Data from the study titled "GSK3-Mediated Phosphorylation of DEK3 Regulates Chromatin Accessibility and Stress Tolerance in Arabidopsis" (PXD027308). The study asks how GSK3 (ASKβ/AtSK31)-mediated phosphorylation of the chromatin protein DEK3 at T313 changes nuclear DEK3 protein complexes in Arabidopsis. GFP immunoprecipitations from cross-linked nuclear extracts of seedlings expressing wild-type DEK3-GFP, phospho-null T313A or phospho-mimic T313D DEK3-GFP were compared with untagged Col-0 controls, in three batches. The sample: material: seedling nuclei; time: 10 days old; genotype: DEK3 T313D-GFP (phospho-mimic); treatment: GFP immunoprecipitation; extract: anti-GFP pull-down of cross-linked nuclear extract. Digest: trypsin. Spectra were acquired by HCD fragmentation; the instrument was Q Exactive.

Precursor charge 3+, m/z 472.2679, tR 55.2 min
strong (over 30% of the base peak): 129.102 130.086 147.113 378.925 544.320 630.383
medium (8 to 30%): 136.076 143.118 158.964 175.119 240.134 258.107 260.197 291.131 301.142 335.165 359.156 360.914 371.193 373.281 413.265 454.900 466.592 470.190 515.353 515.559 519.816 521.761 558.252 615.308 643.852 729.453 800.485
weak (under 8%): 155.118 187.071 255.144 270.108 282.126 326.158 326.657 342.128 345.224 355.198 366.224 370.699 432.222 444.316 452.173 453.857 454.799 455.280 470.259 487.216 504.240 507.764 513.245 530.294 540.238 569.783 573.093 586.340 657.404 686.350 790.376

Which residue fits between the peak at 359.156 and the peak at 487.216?
The residue matching the gap of 128.060 is glutamine (Q), residue mass 128.059.

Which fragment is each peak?
- 147.113: y1
- 260.197: y2
- 373.281: y3
- 444.316: y4
- 515.353: y5
- 630.383: y6
- 729.453: y7
- 800.485: y8
- 586.340: y11^2+
- 643.852: y12^2+
- 359.156: b3
- 487.216: b4
- 615.308: b5
- 686.350: b6
- 521.761: b10^2+
- 129.102: y1-H2O
- 130.086: y1-NH3
- 519.816: y10-H2O^2+
- 342.128: b3-NH3
- 470.190: b4-NH3
- 335.165: b6-NH3^2+
- 513.245: b10-NH3^2+
- 569.783: b11-NH3^2+
- 466.592: p-NH3^3+
- 187.071: internal DA
- 258.107: internal DAA
- 371.193: internal DAAL

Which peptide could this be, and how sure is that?
KDDQKAVDAALIK
Chance of being right: 99%
Other contenders: nothing close